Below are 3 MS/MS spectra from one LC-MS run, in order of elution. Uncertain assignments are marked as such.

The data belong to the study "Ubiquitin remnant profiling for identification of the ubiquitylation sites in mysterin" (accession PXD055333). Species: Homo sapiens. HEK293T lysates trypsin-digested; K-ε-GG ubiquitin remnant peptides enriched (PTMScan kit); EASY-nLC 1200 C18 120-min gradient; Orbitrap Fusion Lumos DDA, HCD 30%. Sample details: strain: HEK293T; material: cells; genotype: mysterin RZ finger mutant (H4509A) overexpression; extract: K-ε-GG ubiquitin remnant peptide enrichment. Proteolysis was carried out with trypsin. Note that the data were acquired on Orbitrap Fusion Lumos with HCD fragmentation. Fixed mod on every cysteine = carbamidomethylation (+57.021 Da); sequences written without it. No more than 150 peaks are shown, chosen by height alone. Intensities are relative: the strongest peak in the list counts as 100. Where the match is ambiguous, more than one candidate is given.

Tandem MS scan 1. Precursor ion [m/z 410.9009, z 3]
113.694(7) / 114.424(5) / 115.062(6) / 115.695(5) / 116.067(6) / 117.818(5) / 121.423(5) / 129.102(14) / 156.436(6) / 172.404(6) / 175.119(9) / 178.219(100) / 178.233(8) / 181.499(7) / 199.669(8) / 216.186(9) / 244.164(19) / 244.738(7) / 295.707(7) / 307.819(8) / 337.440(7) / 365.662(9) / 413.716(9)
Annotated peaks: nothing assigned
Proposed sequence: none found

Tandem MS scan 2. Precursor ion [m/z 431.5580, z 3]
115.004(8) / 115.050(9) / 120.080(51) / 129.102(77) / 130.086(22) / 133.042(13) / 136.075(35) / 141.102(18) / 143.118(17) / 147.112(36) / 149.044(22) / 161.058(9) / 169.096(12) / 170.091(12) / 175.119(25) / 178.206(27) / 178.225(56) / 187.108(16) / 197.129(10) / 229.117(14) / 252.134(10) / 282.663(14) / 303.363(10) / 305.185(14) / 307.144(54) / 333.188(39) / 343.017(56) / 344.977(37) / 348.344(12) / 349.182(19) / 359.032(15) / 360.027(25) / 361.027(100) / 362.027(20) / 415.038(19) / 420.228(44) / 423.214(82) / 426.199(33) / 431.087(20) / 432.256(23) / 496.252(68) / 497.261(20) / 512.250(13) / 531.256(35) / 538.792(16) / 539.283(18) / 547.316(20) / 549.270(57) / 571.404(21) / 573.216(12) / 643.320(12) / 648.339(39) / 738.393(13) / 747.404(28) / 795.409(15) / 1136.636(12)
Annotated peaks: nothing assigned
Proposed sequence: unidentified

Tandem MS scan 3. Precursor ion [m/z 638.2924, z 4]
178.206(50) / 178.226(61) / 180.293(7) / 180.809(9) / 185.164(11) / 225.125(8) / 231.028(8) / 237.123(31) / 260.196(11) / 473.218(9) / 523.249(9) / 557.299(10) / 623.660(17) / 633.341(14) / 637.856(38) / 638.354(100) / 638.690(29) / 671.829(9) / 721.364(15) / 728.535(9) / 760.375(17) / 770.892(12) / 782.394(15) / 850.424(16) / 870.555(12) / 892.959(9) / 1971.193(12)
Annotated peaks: nothing assigned
Proposed sequence: no reliable match